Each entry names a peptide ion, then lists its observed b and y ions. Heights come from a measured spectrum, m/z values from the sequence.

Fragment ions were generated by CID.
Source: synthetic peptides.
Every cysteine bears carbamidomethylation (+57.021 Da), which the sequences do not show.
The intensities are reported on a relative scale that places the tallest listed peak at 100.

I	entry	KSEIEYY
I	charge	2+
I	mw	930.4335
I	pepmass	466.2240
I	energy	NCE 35
m/z (Th)          RelativeIntensity annotation
=====================================================
182.081           44                y1
345.177           47                b3
375.687           5                 b6(2+)
458.261           17                b4
474.187           6                 y3
587.271           53                y4
716.314           1                 y5
750.367           100               b6

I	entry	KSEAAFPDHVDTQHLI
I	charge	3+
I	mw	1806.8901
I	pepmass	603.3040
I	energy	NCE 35
m/z (Th)          RelativeIntensity annotation
=====================================================
245.186           6                 y2
345.177           1                 b3
382.245           5                 y3
416.214           5                 b4
481.756           18                y8(2+)
487.251           4                 b5
492.233           36                b9(2+)
510.303           6                 y4
539.270           4                 y9(2+)
541.767           16                b10(2+)
587.796           14                y10(2+)
611.351           5                 y5
634.320           8                 b6
649.804           4                 b12(2+)
661.330           10                y11(2+)
696.849           9                 y12(2+)
713.833           47                b13(2+)
726.378           26                y6
731.372           4                 b7
732.367           12                y13(2+)
782.363           100               b14(2+)
796.889           15                y14(2+)
825.446           14                y7
838.905           10                b15(2+)
840.405           93                y15(2+)
846.399           14                b8
962.505           1                 y8
983.458           3                 b9
1077.532          1                 y9
1174.585          6                 y10

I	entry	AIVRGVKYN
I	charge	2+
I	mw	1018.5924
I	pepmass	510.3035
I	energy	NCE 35
m/z (Th)          RelativeIntensity annotation
=====================================================
185.128           4                 b2
220.653           1                 b4(2+)
262.147           2                 y4(2+)
284.197           1                 b3
296.124           18                y2
362.745           5                 b7(2+)
418.243           5                 y7(2+)
424.219           12                y3
440.298           10                b4
444.277           100               b8(2+)
474.785           17                y8(2+)
497.319           3                 b5
580.309           4                 y5
596.388           26                b6
724.483           56                b7
736.410           3                 y6
835.478           7                 y7
887.546           5                 b8

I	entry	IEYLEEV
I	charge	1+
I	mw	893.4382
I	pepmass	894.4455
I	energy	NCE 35
m/z (Th)          RelativeIntensity annotation
=====================================================
376.171           3                 y3
406.197           21                b3
489.255           6                 y4
519.281           13                b4
648.324           48                b5
652.319           20                y5
777.367           100               b6
781.361           2                 y6

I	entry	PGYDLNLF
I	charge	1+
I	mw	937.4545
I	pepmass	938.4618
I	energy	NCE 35
m/z (Th)          RelativeIntensity annotation
=====================================================
318.145           4                 b3
393.213           2                 y3
433.172           48                b4
506.297           3                 y4
546.256           39                b5
660.299           27                b6
773.383           100               b7
784.388           1                 y6

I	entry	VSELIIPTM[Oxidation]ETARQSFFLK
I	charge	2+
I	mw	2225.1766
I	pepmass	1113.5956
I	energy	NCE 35
m/z (Th)          RelativeIntensity annotation
=====================================================
407.265           3                 y3
429.234           7                 b4
542.318           15                b5
554.334           3                 y4
641.366           3                 y5
655.403           7                 b6
737.872           2                 y12(2+)
752.455           3                 b7
769.424           4                 y6
786.398           26                y13(2+)
836.932           1                 b15(2+)
842.940           14                y14(2+)
853.503           3                 b8
899.482           7                 y15(2+)
910.467           2                 b16(2+)
925.525           9                 y7
956.024           13                y16(2+)
984.001           6                 b17(2+)
996.562           6                 y8
1000.538          5                 b9
1020.545          4                 y17(2+)
1040.543          6                 b18(2+)
1064.061          5                 y18(2+)
1097.610          9                 y9
1226.653          4                 y10
1373.688          2                 y11
1457.767          4                 b13
1474.736          4                 y12
1571.789          100               y13
1585.825          2                 b14
1672.857          2                 b15
1684.873          18                y14
1797.957          3                 y15
1819.926          5                 b16
1966.994          4                 b17

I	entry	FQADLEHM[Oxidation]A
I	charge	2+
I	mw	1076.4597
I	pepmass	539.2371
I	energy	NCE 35
m/z (Th)          RelativeIntensity annotation
=====================================================
237.090           3                 y2
276.134           49                b2
308.642           1                 y5(2+)
347.171           7                 b3
374.149           11                y3
421.196           2                 b7(2+)
462.198           8                 b4
465.703           6                 y8(2+)
494.713           38                b8(2+)
503.192           13                y4
575.282           5                 b5
616.276           9                 y5
704.325           3                 b6
731.303           19                y6
802.340           100               y7
841.384           5                 b7

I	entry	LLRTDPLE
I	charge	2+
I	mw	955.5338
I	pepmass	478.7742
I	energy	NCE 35
m/z (Th)          RelativeIntensity annotation
=====================================================
148.060           21                y1
227.175           2                 b2
261.145           9                 y2
348.706           14                b6(2+)
358.197           21                y3
383.277           6                 b3
405.248           56                b7(2+)
422.232           6                 y7(2+)
473.224           1                 y4
574.272           3                 y5
599.351           26                b5
696.404           29                b6
730.373           10                y6
809.488           100               b7
843.457           2                 y7

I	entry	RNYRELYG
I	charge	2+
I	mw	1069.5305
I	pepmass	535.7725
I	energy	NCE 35
m/z (Th)          RelativeIntensity annotation
=====================================================
239.103           38                y2
271.151           10                b2
295.662           32                b4(2+)
352.187           40                y3
360.183           100               b5(2+)
416.725           52                b6(2+)
434.215           15                b3
457.722           38                y7(2+)
481.229           8                 y4
498.257           98                b7(2+)
590.316           8                 b4
637.330           12                y5
800.394           27                y6
914.437           62                y7

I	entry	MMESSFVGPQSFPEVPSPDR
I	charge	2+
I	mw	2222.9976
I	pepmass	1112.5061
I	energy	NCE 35
m/z (Th)          RelativeIntensity annotation
=====================================================
387.199           2                 y3
392.131           2                 b3
474.231           1                 y4
479.163           2                 b4
566.195           1                 b5
571.283           50                y5
670.352           10                y6
713.263           3                 b6
799.394           2                 y7
812.332           13                b7
869.353           4                 b8
873.428           3                 y16(2+)
896.447           82                y8
916.944           2                 y17(2+)
981.466           2                 y18(2+)
1043.516          14                y9
1046.986          1                 y19(2+)
1094.464          15                b10
1130.548          10                y10
1181.497          5                 b11
1328.565          23                b12
1355.659          31                y12
1412.680          100               y13
1511.749          23                y14
1554.660          8                 b14
1653.729          39                b15
1658.817          6                 y15
1745.849          1                 y16
1750.781          1                 b16
1837.813          3                 b17

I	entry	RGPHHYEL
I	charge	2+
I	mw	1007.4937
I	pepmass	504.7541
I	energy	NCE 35
m/z (Th)          RelativeIntensity annotation
=====================================================
261.145           1                 y2
293.154           32                b5(2+)
311.183           1                 b3
374.686           33                b6(2+)
424.208           7                 y3
426.704           3                 y7(2+)
439.207           100               b7(2+)
448.242           40                b4
561.267           14                y4
585.300           32                b5
748.364           13                b6

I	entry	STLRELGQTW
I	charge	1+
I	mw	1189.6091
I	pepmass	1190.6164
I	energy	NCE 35
m/z (Th)          RelativeIntensity annotation
=====================================================
434.203           5                 y3
458.272           59                b4
491.225           2                 y4
587.315           49                b5
604.309           8                 y5
700.399           19                b6
733.352           5                 y6
757.420           41                b7
885.479           67                b8
889.453           29                y7
986.527           100               b9
1002.537          52                y8
1103.584          14                y9

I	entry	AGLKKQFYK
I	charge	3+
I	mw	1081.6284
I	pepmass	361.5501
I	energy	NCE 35
m/z (Th)          RelativeIntensity annotation
=====================================================
129.066           24                b2
147.113           6                 y1
242.150           5                 b3
249.674           3                 b5(2+)
293.155           5                 y4(2+)
310.176           6                 y2
313.703           6                 b6(2+)
370.245           3                 b4
387.237           4                 b7(2+)
421.250           25                y6(2+)
457.245           16                y3
468.769           23                b8(2+)
477.792           85                y7(2+)
498.340           18                b5
506.303           100               y8(2+)
585.303           5                 y4
713.398           6                 y5

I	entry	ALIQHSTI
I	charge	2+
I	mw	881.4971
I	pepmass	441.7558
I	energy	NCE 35
m/z (Th)          RelativeIntensity annotation
=====================================================
132.102           12                y1
185.128           49                b2
229.124           3                 y4(2+)
233.150           5                 y2
293.153           1                 y5(2+)
298.213           12                b3
320.182           12                y3
325.685           3                 b6(2+)
349.695           55                y6(2+)
376.208           44                b7(2+)
406.237           8                 y7(2+)
426.271           11                b4
457.241           14                y4
563.330           5                 b5
585.299           34                y5
650.362           6                 b6
698.383           100               y6
751.410           71                b7